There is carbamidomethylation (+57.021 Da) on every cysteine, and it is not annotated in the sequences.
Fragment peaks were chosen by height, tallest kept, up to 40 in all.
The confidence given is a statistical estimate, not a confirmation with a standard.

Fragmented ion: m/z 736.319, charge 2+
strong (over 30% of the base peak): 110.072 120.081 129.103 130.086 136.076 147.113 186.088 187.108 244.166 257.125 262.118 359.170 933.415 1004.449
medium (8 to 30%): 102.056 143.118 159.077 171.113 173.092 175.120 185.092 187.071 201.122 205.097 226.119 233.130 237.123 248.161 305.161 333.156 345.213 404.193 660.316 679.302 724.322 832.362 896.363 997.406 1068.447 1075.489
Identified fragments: 175.120 -> y1 +R | 896.363 -> y8 | 997.406 -> y9 +T | 1068.447 -> y10 +A | 205.097 -> b2 +FG | 262.118 -> b3 +G | 333.156 -> b4 +A | 404.193 -> b5 +A | 660.316 -> y6-CH4SO | 832.362 -> y8-CH4SO | 933.415 -> y9-CH4SO | 1004.449 -> y10-CH4SO | 1075.489 -> y11-CH4SO | 305.161 -> a4 | 186.088 -> internal GGA | 257.125 -> internal GGAA | 120.081 -> F immonium
Potential peptides:
1. FGGAAATGDGDVM[Oxidation]MR (0.60)
2. FGGAAATGDGDVMM[Oxidation]R (0.40)
Source protein: Putative N(4)-(beta-N-acetylglucosaminyl)-L-asparaginase (R04B3.2, Q21697); Protein positions: 256-270

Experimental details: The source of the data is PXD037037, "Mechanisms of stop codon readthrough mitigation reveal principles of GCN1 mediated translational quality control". The study's record names Caenorhabditis elegans and Homo sapiens. Enzymatic digestion was performed using trypsin. Spectra were acquired by HCD fragmentation; the instrument was Q Exactive HF.